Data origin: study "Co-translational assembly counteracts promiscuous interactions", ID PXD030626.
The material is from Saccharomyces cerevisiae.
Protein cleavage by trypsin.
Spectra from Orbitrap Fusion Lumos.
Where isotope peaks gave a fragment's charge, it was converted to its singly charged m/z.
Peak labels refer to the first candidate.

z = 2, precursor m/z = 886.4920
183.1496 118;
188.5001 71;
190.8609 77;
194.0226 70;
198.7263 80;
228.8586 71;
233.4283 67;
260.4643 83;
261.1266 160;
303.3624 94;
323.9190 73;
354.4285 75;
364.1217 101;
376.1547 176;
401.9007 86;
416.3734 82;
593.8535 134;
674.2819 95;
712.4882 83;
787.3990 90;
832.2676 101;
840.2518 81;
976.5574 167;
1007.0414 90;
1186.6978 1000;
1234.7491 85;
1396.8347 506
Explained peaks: y10 1186.70 | y12 1396.83 | b3 376.15 | y8 976.56 | b2 261.13 | y10^2 593.85
Peptide matches:
1. M(+15.99)IDPLPLSVVQQFIR (probable)
Calculated monoisotopic mass: 1770.9702 Da
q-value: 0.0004
Protein: Ribosome biogenesis ATPase RIX7 (RIX7, Q07844)
Position in protein: 473-487
Species: Saccharomyces cerevisiae
Precursor neutral mass: 1770.969 Da
Cleavage: one end was not made by the enzyme